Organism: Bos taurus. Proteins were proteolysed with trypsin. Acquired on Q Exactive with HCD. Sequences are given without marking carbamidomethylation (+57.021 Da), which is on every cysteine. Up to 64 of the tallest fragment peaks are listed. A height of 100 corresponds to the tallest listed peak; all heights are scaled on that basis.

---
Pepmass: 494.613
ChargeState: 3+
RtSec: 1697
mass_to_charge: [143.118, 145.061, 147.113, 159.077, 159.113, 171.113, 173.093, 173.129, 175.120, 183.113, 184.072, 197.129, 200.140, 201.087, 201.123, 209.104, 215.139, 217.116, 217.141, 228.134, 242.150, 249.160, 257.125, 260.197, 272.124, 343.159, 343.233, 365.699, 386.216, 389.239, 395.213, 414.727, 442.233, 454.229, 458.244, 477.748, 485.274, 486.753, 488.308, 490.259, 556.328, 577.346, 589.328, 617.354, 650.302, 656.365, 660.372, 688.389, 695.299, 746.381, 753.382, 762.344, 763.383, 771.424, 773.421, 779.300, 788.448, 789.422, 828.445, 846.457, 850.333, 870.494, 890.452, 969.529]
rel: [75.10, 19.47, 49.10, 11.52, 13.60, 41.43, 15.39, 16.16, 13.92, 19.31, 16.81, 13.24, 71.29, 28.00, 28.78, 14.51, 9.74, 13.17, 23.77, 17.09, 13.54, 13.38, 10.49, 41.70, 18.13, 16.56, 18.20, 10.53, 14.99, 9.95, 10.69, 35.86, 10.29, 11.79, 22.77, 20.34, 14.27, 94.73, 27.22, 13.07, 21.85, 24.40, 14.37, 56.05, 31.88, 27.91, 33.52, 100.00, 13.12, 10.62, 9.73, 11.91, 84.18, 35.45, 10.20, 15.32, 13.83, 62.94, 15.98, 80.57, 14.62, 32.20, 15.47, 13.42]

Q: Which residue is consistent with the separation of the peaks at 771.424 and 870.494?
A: Here the gap is 99.070, a match for valine (V) with its residue mass of 99.068.

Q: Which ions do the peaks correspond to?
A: 147.113 (y1 +K); 343.233 (y3 +PV); 577.346 (y5 +PH); 771.424 (y7 +GH); 386.216 (y7++); 870.494 (y8 +V); 656.365 (y13++); 171.113 (b2 +AV); 242.150 (b3 +A); 442.233 (b5 +EA); 143.118 (a2); 272.124 (AEA internal); 343.159 (AEAA internal)

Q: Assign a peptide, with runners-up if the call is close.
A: AVAEAAVVGHPHPVK [0.99]
Probable co-eluting peptide: VTEAVDVTR, 2+, precursor 495.27. Ions: 175.120 (y1); 201.123 (b2); 490.259 (y4); 589.328 (y5); 660.372 (y6); 890.452 (y8)